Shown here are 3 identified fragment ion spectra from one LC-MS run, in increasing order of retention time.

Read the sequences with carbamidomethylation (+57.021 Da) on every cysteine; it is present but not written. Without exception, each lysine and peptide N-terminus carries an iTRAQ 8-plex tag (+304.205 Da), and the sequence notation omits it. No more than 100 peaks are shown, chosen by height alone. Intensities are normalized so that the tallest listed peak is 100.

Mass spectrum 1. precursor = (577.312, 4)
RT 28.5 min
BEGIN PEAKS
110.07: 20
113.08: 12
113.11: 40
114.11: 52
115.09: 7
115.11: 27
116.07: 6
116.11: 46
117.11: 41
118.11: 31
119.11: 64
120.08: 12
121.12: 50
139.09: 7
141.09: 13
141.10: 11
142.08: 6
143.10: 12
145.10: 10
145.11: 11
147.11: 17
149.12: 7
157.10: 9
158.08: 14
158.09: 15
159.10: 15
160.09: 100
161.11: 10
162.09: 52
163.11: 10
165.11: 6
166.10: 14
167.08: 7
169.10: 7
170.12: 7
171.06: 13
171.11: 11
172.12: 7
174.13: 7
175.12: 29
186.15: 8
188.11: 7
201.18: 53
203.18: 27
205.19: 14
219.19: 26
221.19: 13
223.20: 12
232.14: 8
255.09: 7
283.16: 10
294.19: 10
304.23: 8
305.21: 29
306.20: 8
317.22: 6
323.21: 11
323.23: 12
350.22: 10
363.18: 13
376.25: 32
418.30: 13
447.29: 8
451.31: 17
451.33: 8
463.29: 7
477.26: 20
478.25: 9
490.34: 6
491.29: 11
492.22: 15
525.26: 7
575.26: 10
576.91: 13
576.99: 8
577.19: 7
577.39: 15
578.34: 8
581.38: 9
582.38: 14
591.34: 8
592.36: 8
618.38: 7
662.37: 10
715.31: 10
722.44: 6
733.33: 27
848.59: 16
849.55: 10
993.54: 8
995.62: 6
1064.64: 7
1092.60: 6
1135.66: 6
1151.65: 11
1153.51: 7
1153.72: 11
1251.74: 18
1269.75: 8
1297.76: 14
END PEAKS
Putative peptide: AASGAPLRPATVLGTM[Oxidation]EMGR, 90%
Ion assignments: y1 (175.12), y2 (232.14), y3 (363.18), y4 (492.22), b1 (376.25), b2 (447.29), b4 (591.34), b5 (662.37), b11 (1297.76), y1-NH3 (158.09), y5-CH4SO (575.26), y7-CH4SO (733.33), whole tag (305.21), reporter (113.11), reporter (114.11), reporter (115.11), reporter (116.11), reporter (117.11), reporter (118.11), reporter (119.11), reporter (121.12)

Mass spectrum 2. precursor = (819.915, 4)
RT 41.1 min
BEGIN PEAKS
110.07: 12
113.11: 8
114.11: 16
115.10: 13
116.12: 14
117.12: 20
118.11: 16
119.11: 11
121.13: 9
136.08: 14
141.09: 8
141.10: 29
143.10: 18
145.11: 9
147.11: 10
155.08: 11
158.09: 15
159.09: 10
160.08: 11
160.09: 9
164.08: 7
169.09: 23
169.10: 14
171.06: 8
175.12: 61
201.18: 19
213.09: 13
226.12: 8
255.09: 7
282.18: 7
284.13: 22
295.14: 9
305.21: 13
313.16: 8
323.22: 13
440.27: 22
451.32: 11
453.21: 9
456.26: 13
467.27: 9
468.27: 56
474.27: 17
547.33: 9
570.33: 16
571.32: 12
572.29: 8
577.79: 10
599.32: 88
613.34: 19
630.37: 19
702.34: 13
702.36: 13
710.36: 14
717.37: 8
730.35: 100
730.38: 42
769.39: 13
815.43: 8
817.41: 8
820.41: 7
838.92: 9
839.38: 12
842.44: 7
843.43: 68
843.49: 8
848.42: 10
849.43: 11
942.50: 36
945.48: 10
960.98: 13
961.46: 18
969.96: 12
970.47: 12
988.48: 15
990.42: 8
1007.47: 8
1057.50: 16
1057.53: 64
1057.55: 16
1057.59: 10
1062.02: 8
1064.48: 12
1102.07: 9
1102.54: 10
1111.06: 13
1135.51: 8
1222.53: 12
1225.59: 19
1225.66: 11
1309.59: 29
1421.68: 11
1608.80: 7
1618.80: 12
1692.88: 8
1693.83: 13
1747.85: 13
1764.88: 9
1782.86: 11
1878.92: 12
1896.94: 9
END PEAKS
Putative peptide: YMMIVDPAISSAGPAGSYRPYDEGLRR, 90%
Ion assignments: y1 (175.12), y5 (630.37), y15 (1693.83), y16 (1764.88), y18^2+ (969.96), y20^2+ (1062.02), b1 (468.27), b2 (599.32), b3 (730.35), b4 (843.43), b5 (942.50), b6 (1057.53), b8 (1225.59), y1-NH3 (158.09), y5-NH3 (613.34), y8-NH3 (988.48), y9-H2O^2+ (572.29), y14-H2O (1618.80), y15-NH3^2+ (838.92), y16-NH3 (1747.85), y18-H2O^2+ (960.98), y18-NH3^2+ (961.46), a1 (440.27), a2 (571.32), a3 (702.36), PA-CO internal (141.10), GP internal (155.08), PA internal (169.09), DP internal (213.09), PAI internal (282.18), EGLR internal (456.26), Y immonium (136.08), whole tag (305.21), reporter (113.11), reporter (114.11), reporter (115.10), reporter (116.12), reporter (117.12), reporter (118.11), reporter (119.11), y18^2+ M+1 (970.47)

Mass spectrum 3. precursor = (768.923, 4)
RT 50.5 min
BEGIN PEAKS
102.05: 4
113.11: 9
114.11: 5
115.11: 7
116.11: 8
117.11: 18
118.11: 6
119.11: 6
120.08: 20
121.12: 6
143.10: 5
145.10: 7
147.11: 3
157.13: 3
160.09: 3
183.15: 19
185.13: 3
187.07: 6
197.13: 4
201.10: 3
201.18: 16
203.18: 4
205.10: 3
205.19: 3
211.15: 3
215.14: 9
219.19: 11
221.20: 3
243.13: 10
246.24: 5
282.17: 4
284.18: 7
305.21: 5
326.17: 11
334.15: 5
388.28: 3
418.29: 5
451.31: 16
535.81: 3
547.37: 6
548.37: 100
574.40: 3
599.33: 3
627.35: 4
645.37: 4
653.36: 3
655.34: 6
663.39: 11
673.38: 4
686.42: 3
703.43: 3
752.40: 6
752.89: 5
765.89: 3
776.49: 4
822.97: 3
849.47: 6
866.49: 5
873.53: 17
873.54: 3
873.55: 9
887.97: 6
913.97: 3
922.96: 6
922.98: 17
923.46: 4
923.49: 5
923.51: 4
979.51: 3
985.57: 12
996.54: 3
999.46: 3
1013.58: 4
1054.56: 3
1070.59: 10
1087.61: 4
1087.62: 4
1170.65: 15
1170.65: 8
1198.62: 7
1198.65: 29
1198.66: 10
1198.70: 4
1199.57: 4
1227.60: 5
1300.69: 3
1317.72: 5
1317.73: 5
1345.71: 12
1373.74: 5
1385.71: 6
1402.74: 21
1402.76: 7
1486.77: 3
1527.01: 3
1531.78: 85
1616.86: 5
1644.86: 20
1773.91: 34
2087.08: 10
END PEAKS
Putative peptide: IREYFGQFGEIEAIELPIDPK, 99%
Ion assignments: y1 (451.31), y2 (548.37), y3 (663.39), y4 (776.49), y5 (873.54), b1 (418.29), b2 (574.40), b3 (703.43), b4 (866.49), b5 (1013.58), b6 (1070.59), b6^2+ (535.81), b7 (1198.65), b8 (1345.71), b8^2+ (673.38), b9 (1402.74), b10 (1531.78), b11 (1644.86), b12 (1773.91), b13^2+ (922.98), b14^2+ (979.51), b15 (2087.08), b3-NH3 (686.42), b4-NH3 (849.47), b5-NH3 (996.54), b9-NH3 (1385.71), b13-H2O^2+ (913.97), a5 (985.57), a7 (1170.65), a8 (1317.72), a11 (1616.86), AI-CO internal (157.13), AI internal (185.13), GE internal (187.07), FG internal (205.10), EI-CO internal (215.14), EI internal (243.13), E immonium (102.05), reporter (113.11), reporter (114.11), reporter (115.11), reporter (116.11), reporter (117.11), reporter (118.11), reporter (119.11), reporter (121.12), b13^2+ M+1 (923.49)

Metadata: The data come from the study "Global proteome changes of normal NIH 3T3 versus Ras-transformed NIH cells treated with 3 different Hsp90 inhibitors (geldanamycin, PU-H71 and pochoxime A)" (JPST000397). The analysed material came from Mus musculus. The sample: material: cultured fibroblast cells; time: 24 h treatment; medium: DMEM with 10% fetal bovine serum; mixed in run: normal NIH-3T3 and Ras-transformed NIH-3T3 cells treated with vehicle (DMSO), geldanamycin, PU-H71 or pochoxime A. enzyme=trypsin. For these measurements the instrument was TripleTOF 5600.